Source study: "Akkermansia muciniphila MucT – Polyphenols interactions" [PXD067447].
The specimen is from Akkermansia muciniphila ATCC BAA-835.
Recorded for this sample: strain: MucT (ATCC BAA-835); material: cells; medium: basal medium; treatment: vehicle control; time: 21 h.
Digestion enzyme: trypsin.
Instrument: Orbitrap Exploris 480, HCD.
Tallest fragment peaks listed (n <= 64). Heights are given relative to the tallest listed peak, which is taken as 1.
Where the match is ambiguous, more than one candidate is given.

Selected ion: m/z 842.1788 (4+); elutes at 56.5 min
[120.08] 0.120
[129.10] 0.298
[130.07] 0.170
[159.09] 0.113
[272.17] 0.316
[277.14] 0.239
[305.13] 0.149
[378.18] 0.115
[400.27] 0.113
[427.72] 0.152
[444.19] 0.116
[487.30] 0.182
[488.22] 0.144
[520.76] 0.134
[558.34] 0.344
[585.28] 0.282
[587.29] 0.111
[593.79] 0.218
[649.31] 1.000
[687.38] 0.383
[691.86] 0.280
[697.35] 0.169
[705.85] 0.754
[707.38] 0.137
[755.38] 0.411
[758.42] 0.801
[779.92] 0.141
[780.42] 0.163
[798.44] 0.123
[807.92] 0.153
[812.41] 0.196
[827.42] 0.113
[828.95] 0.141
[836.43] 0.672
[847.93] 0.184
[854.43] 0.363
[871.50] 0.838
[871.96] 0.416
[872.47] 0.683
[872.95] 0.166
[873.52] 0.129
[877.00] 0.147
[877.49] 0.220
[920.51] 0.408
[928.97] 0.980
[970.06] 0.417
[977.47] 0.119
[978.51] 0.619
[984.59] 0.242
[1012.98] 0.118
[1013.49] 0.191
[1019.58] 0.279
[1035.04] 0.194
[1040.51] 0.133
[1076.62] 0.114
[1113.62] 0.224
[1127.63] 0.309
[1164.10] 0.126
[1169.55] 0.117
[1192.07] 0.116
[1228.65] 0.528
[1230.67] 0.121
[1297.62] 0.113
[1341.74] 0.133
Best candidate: [+26.0157]-MFKANHVWEQLVNAGSDAIDEIIAEASKPR
Confidence: 45%
Neutral mass: 3364.686 Da
Peak identities: imm(F) = 120.08, a_1 = 130.07, imm(W) = 159.09, y_2 = 272.17, a_2 = 277.14, b_2 = 305.13, b_6(2+) = 378.18, y_3 = 400.27, b_7(2+) = 427.72, WEQ internal = 444.19, y_4 = 487.30, b_8(2+) = 520.76, y_5 = 558.34, b_9(2+) = 585.28, b_10(2+) = 649.31, y_6 = 687.38, b_11-NH3(2+) = 697.35, b_11(2+) = 705.85, b_12(2+) = 755.38, y_7 = 758.42, y_15(2+) = 807.92, b_13(2+) = 812.41, y_16-H2O(2+) = 827.42, y_16(2+) = 836.43, b_14(2+) = 847.93, b_7 = 854.43, y_8 = 871.50, y_17(2+) = 871.96, y_18(2+) = 928.97, b_17(2+) = 977.47, y_19(2+) = 978.51, y_9 = 984.59, b_18(2+) = 1012.98, y_20(2+) = 1035.04, b_8 = 1040.51, y_10 = 1113.62, b_9 = 1169.55, y_11 = 1228.65, b_10 = 1297.62, y_12 = 1341.74